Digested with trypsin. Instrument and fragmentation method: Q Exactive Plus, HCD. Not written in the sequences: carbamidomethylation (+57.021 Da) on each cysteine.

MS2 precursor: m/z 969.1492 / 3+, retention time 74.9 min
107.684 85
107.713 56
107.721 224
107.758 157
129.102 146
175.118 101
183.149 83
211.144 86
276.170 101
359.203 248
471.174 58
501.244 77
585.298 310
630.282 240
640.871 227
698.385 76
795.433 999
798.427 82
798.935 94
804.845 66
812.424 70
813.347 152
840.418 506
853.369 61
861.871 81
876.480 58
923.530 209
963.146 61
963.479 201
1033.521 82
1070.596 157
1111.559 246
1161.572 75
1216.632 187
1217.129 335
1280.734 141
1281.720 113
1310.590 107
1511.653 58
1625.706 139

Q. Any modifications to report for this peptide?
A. No reportable modification.

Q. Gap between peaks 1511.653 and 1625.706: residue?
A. It works out to 114.053, which fits asparagine (N) (residue mass 114.043).

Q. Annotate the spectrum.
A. 175.118 y1+, 359.203 y3+, 585.298 y5+, 698.385 y6+, 795.433 y7+, 923.530 y8+, 1070.596 y9+, 1280.734 y11+, 640.871 y11++, 798.427 y14++, 1033.521 y18++, 501.244 b5+, 630.282 b6+, 840.418 b8+, 1310.590 b12+, 1511.653 b14+, 1625.706 b15+, 813.347 b15++, 861.871 b16++, 804.845 b15-NH3++, 853.369 b16-NH3++, 812.424 a8+, 963.146 precursor-H2O+++, 963.479 precursor-NH3+++, 183.149 internal PL-CO, 211.144 internal PL, 276.170 internal FK, 471.174 internal PEED, 798.935 y14++ iso1

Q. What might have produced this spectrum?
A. {"RASGEEPLPEEDSNNPLFKPIPEPSR": "very high, 99%"}

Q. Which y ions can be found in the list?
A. y1, y3, y5, y6, y7, y8, y9, y11, y14 and y18.